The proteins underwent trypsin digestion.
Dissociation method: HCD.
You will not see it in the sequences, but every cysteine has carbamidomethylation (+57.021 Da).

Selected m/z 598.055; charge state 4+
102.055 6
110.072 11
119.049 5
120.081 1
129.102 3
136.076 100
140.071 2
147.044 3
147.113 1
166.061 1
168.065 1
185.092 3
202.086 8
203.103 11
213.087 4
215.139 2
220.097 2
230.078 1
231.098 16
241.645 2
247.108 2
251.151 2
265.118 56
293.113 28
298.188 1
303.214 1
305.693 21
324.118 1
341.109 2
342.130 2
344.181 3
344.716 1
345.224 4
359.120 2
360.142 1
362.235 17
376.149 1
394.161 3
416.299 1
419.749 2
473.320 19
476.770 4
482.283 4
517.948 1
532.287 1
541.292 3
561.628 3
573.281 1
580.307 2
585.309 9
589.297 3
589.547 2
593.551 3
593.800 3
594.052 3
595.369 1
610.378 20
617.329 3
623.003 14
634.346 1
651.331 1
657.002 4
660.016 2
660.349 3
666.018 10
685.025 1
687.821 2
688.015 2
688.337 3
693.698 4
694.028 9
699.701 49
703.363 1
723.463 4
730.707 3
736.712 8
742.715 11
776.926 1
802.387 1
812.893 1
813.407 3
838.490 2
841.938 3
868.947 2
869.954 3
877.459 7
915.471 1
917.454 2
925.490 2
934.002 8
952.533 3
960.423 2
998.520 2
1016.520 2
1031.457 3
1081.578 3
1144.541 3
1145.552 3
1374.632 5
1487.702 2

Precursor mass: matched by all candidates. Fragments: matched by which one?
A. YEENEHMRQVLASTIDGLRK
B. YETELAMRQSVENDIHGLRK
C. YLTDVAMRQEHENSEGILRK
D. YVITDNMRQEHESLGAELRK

B
A count of matched b and y ions gives 7 for A, 28 for B, 4 for C and 5 for D.

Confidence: 99%
Peak annotations: 102.06: immonium E; 110.07: immonium H; 129.10: y1-H2O; 136.08: immonium Y; 147.11: y1; 203.10: int(ET-CO); 213.09: int(ET-H2O); 230.08: int(ND); 231.10: int(ET); 251.15: int(IH); 265.12: a2; 293.11: b2; 303.21: y2; 305.69: y5++; 341.11: int(END-H2O); 342.13: int(ETE-H2O); 344.18: int(TEL); 359.12: int(END); 360.14: int(ETE); 362.24: y6++; 376.15: b3-H2O; 394.16: b3; 416.30: y3; 419.75: y7++; 473.32: y4; 476.77: y8++; 517.95: y13+++; 532.29: y9-H2O++; 541.29: y9++; 561.63: y14+++; 585.31: y15+++; 593.55: p-H2O++++; 593.80: p-NH3++++; 594.05: p-NH3++++ M+1; 610.38: y5; 623.00: y16+++; 634.35: y11++; 666.02: y17+++; 699.70: y18+++; 723.46: y6; 742.72: y19+++; 838.49: y7; 841.94: y14++; 868.95: y15-NH3++; 877.46: y15++; 925.49: y16-NH3++; 934.00: y16++; 952.53: y8; 998.52: y17++; 1081.58: y9